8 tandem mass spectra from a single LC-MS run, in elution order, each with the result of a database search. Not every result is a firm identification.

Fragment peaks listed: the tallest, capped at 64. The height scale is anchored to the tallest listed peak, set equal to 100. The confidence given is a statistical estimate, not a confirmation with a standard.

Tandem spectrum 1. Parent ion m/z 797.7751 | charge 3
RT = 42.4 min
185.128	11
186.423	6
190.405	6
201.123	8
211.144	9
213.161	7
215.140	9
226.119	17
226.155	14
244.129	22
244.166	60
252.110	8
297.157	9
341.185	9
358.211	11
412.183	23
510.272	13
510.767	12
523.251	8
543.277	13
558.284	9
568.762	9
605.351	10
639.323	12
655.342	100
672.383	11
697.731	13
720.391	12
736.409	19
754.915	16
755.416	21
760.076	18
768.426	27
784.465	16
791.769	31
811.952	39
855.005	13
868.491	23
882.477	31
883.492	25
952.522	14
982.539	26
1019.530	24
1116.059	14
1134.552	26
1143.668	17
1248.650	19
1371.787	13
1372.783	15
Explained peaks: 244.166 = y2 +PK | 358.211 = y3 +N | 244.129 = y4(2+) +E | 558.284 = y5 +A | 655.342 = y6 +P | 768.426 = y7 +I | 882.477 = y8 +N | 1019.530 = y9 +H | 510.272 = y9(2+) | 1134.552 = y10 +D | 185.128 = b2 +IA | 543.277 = b5 +DKD | 784.465 = b7 +KL | 1143.668 = b10 +VFI | 1371.787 = b12 +ID | 754.915 = b13(2+) +H | 811.952 = b14(2+) +N | 868.491 = b15(2+) +I | 952.522 = b17(2+) +PA | 226.155 = y2-H2O | 341.185 = y3-NH3 | 791.769 = p-NH3(3+) | 211.144 = IP internal | 213.161 = LV internal | 252.110 = HN internal | 412.183 = PAEN internal | 755.416 = b13(2+) iso1 | 1372.783 = b12 iso1
Possible sequences:
* IADKDKLVFIIDHNIPAENPK selected as M+1: 99%
Chemical formula: C109H176N28O32 | Monoisotopic mass: 2389.3005 Da | Source protein: 3-isopropylmalate dehydratase large subunit (leuC, B0MIT8) | Residues: 55-75

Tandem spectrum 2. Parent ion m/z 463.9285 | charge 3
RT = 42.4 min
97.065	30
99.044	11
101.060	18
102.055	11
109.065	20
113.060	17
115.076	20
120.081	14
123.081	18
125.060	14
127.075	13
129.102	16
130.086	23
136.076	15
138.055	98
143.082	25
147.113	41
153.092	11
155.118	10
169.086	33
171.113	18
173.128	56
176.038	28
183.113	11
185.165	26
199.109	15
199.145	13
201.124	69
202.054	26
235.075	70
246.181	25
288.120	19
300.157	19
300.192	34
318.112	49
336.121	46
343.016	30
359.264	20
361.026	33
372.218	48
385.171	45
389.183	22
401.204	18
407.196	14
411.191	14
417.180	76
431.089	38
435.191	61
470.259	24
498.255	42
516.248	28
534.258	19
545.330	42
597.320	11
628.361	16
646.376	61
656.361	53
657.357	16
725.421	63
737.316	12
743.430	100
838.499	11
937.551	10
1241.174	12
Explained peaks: 147.113 = y1 +K | 246.181 = y2 +V | 359.264 = y3 +I | 545.330 = y5 +GE | 646.376 = y6 +T | 743.430 = y7 +P | 372.218 = y7(2+) | 235.075 = b2 +AM(+31.99) | 336.121 = b3 +T | 435.191 = b4 +V | 534.258 = b5 +V | 129.102 = y1-H2O | 130.086 = y1-NH3 | 628.361 = y6-H2O | 725.421 = y7-H2O | 838.499 = y8-H2O | 318.112 = b3-H2O | 417.180 = b4-H2O | 516.248 = b5-H2O | 407.196 = a4 | 171.113 = PT-CO internal | 173.128 = TV-CO internal | 183.113 = TV-H2O internal | 199.109 = PT internal | 199.145 = VV internal | 201.124 = TV internal | 288.120 = TGE internal | 300.157 = GEI internal | 300.192 = TVV internal | 385.171 = PTGE internal | 401.204 = TGEI internal | 498.255 = PTGEI internal | 597.320 = PTGEIV internal | 102.055 = imm E
Possible sequences:
* AM(+31.99)TVVLPTGEIVK: 85%
* something else: 15%
Chemical formula: C61H108N14O20S | Monoisotopic mass: 1388.7585 Da | Source protein: Glycolate oxidase, subunit GlcD (ANACAC_01345, B0MCQ3) | Residues: 172-184

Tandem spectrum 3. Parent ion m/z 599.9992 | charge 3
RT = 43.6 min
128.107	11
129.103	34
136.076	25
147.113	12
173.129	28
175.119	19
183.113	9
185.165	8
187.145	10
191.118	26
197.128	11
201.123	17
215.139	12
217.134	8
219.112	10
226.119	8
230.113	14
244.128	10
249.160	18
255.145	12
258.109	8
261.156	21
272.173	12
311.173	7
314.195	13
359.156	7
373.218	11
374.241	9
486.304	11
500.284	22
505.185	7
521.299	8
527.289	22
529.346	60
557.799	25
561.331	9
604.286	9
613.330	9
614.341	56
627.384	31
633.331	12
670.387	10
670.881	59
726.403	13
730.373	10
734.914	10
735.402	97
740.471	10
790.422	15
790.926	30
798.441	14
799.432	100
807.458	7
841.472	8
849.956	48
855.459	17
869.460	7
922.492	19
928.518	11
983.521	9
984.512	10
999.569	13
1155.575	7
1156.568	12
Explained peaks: 175.119 = y1 +R | 272.173 = y2 +P | 373.218 = y3 +T | 486.304 = y4 +I | 730.373 = y6 +N(+0.98)E | 999.569 = y8 +RL | 500.284 = y8(2+) | 557.799 = y9(2+) +D | 614.341 = y10(2+) +I | 670.881 = y11(2+) +I | 735.402 = y12(2+) +E | 849.956 = y14(2+) +TQ | 201.123 = b2 +VT | 799.432 = b7 | 255.145 = y2-NH3 | 726.403 = y12-H2O(2+) | 790.422 = y13-H2O(2+) | 790.926 = y13-NH3(2+) | 183.113 = b2-H2O | 311.173 = b3-H2O | 173.129 = a2 | 187.145 = IT-CO internal | 197.128 = IT-H2O internal | 215.139 = IT internal | 230.113 = TQ internal | 258.109 = QE internal | 359.156 = TQE internal
Possible sequences:
* VTQEIIDRLN(+0.98)EITPR: 95%
Chemical formula: C77H132N22O27 | Monoisotopic mass: 1796.9632 Da | Source protein: Glycolate oxidase, subunit GlcD (ANACAC_01345, B0MCQ3) | Residues: 9-23

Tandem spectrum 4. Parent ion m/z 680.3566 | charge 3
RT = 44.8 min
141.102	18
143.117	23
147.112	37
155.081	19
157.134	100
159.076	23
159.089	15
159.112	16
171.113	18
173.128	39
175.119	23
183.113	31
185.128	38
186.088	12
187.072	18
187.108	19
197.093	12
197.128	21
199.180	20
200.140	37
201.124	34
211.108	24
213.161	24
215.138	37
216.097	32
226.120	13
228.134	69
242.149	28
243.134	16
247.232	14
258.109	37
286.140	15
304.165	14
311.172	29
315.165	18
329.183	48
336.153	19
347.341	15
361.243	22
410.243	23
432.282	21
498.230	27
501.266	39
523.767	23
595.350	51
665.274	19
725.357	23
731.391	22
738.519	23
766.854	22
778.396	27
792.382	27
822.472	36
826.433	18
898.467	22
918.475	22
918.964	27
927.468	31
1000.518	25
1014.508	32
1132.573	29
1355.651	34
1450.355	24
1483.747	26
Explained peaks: 147.112 = y1 +K | 361.243 = y3 +TL | 432.282 = y4 +A | 595.350 = y5 +Y | 822.472 = y7 +NI | 1355.651 = y12 | 1483.747 = y13 +K | 927.468 = y17(2+) | 185.128 = b2 +AI | 242.149 = b3 +G | 1014.508 = b10 | 918.964 = y17-NH3(2+) | 157.134 = a2 | 258.109 = GAE internal | 336.153 = YAT internal
Possible sequences:
* AIGAEIKTDDMANIYATLK selected as M+1: 99%
Chemical formula: C89H148N22O30S | Monoisotopic mass: 2037.0452 Da | Source protein: Amidase, hydantoinase/carbamoylase family (ANACAC_02958, B0MHJ6) | Residues: 41-59

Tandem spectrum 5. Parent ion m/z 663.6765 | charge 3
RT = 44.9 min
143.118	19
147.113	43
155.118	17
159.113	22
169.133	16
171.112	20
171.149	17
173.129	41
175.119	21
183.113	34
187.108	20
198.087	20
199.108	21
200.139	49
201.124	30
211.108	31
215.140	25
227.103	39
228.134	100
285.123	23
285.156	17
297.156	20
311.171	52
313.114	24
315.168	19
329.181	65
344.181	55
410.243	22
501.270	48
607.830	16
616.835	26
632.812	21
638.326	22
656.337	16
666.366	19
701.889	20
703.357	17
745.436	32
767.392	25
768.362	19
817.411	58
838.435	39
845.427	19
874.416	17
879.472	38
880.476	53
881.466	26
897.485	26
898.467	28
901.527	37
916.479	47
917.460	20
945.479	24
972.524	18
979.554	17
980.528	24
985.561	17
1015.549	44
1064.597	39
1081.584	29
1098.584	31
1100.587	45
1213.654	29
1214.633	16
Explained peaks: 147.113 = y1 +K | 703.357 = y6 | 817.411 = y7 +N | 916.479 = y8 +V | 1015.549 = y9 +V | 228.134 = b2 +NL | 285.156 = b3 +G | 874.416 = b10 | 201.124 = y2-NH3 | 898.467 = y8-H2O | 211.108 = b2-NH3 | 200.139 = a2
Possible sequences:
* NLGAFGDAGAVVVNDEQLAK selected as M+1: 90%
Chemical formula: C86H138N24O30 | Monoisotopic mass: 1987.0011 Da | Source protein: DegT/DnrJ/EryC1/StrS aminotransferase family protein (ANACAC_00204, B0M9A2) | Residues: 186-205

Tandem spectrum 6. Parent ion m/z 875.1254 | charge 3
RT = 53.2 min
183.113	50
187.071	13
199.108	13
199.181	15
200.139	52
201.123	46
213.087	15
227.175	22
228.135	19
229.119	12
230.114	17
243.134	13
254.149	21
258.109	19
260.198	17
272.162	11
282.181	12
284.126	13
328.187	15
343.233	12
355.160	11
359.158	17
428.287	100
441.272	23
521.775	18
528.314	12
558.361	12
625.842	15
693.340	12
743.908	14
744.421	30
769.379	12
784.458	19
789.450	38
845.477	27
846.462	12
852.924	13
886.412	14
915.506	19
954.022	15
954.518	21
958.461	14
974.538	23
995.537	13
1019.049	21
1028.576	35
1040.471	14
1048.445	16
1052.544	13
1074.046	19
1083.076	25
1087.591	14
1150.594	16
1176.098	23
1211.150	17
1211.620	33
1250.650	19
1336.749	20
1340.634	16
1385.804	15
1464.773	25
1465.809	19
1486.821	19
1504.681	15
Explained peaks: 260.198 = y2 +IK | 428.287 = y4 +PA | 784.458 = y7 +IQD | 915.506 = y8 +M | 1028.576 = y9 +L | 1464.773 = y13 | 789.450 = y14(2+) +L | 954.022 = y17(2+) +SEI | 201.123 = b2 +VT | 272.162 = b3 +A | 1074.046 = y19-NH3(2+) | 183.113 = b2-H2O | 254.149 = b3-H2O | 230.114 = TAG internal | 258.109 = AGE internal | 282.181 = PAI internal | 284.126 = DPA internal | 359.158 = TAGE internal | 954.518 = y17(2+) iso1
Possible sequences:
* VTAGEQESEILEGHILMIQDPAIK selected as M+2: 55%
* VTAGEQ(+0.98)ESEILEGHILMIQDPAIK selected as M+1: 35%
The extra dalton could be deamidation or an isotope peak.
Source protein: Phosphoenolpyruvate-protein phosphotransferase (ptsP, B0MJA7) | Residues: 61-84

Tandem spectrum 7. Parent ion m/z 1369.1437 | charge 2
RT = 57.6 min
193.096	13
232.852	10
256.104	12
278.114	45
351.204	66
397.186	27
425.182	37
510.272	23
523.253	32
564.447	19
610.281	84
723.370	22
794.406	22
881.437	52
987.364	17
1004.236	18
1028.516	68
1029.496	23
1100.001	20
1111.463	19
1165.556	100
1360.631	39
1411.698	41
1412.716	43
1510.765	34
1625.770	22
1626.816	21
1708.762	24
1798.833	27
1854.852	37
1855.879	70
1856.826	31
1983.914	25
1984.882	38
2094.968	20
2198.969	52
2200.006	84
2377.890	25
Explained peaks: 351.204 = y3 +GFK | 523.253 = y5 +GD | 610.281 = y6 +S | 723.370 = y7 +I | 794.406 = y8 +A | 881.437 = y9 +S | 1028.516 = y10 +F | 1165.556 = y11 +H | 1411.698 = y13 +FV | 1510.765 = y14 +V | 1625.770 = y15 +D | 1854.852 = y18 +GGD | 1983.914 = y19 +E | 2198.969 = y21 +SQ | 1100.001 = y21(2+) | 278.114 = b3 +GYG | 425.182 = b4 +F | 1111.463 = b11 | 1708.762 = b16 | 2094.968 = y20-NH3 | 193.096 = a2 | 397.186 = a4
Possible sequences:
* GYGFISQEGGDDVFVHFSAISGDGFK selected as M+1: 99%
Chemical formula: C125H174N30O40 | Monoisotopic mass: 2735.2504 Da | Source protein: Cold-shock DNA-binding domain protein (ANACAC_00103, B0M9E0) | Residues: 14-39

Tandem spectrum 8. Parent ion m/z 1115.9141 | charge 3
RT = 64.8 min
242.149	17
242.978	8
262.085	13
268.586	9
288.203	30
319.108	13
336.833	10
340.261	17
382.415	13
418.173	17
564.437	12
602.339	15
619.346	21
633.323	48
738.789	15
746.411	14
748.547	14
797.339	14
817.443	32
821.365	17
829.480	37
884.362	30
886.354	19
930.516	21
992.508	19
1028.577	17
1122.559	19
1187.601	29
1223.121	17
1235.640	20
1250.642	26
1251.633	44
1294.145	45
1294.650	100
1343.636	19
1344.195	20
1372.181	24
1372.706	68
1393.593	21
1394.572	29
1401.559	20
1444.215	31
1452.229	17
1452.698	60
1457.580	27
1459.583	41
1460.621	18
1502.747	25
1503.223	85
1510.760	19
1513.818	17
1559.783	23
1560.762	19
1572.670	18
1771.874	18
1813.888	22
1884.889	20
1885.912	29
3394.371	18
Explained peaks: 633.323 = y5 | 746.411 = y6 +I | 817.443 = y7 +A | 930.516 = y8 +I | 1510.760 = y13 | 1813.888 = y16 +GMD | 1884.889 = y17 +A | 992.508 = y18(2+) +V | 1250.642 = y23(2+) | 1294.145 = y24(2+) +S | 1372.181 = y26(2+) +GV | 1452.229 = y27(2+) +C(+57.02) | 1502.747 = y28(2+) +T | 340.261 = b3 +LII | 1513.818 = b15-NH3 | 242.149 = GAI internal | 319.108 = TC(+57.02)G internal | 1294.650 = y24(2+) iso1
Possible sequences:
* LIITC(+57.02)GVSGAIQFVAGMDHSDQIIAINKDEK selected as M+2: 85%
* LIITC(+57.02)GVSGAIQ(+0.98)FVAGMDHSDQIIAINKDEK selected as M+1: 5%
The extra dalton could be deamidation or an isotope peak.
Chemical formula: C145H239N39O47S2 | Monoisotopic mass: 3342.6952 Da | Source protein: Electron transfer flavoprotein FAD-binding domain protein (etfA, B0MCR0) | Residues: 335-365

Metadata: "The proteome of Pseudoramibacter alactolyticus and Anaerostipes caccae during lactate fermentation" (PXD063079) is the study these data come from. The study's record names Anaerostipes caccae and Pseudoramibacter alactolyticus. The sample: material: cells; time: mid-exponential phase. Digestion protease: trypsin. Acquisition: HCD on Q Exactive.